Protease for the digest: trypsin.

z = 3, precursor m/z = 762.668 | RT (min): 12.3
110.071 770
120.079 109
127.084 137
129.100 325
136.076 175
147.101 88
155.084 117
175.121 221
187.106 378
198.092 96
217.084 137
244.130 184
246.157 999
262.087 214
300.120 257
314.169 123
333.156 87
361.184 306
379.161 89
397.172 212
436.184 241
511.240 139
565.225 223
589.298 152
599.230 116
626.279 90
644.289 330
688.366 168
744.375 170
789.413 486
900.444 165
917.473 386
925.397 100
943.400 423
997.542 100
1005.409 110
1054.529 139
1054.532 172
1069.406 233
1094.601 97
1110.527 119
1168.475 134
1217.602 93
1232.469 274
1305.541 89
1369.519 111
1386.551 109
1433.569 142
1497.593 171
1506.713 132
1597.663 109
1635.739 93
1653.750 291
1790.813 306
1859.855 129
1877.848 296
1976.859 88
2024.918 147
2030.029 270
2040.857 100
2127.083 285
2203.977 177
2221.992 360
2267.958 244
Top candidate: M[Oxidation]NFSHGSYEYHQTVLDN[Deamidated]AR
Assignment confidence: 0.99
Runners-up: -
PTMs: oxidation on M1 and deamidation on N17; Molecular formula: C98H140N28O34S; Explained intensity: 52%; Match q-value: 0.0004; Neutral mass: 2284.982 Da; Residues whose order the peaks leave open: M1-N2, G6-E9, L15-D16
Fragment matches: 246.157 -> y_2; 110.071 -> imm. H; 789.413 -> y_7; 917.473 -> y_8; 361.184 -> y_3; 1790.813 -> y_15; 1877.848 -> y_16; 1653.750 -> y_14; 1232.469 -> b_10; 1069.406 -> b_9; 175.121 -> y_1; 262.087 -> b_2; 136.076 -> imm. Y; 1497.593 -> b_12; 688.366 -> y_6; 900.444 -> y_8-NH3; 589.298 -> y_5; 2024.918 -> y_17; 1054.529 -> y_9; 1168.475 -> b_10-CH4SO; 1859.855 -> y_16-H2O; 1369.519 -> b_11; 1005.409 -> b_9-CH4SO; 120.079 -> imm. F; 2040.857 -> b_17; 1217.602 -> y_10; 1635.739 -> y_14-H2O; 1305.541 -> b_11-CH4SO; 1976.859 -> b_17-CH4SO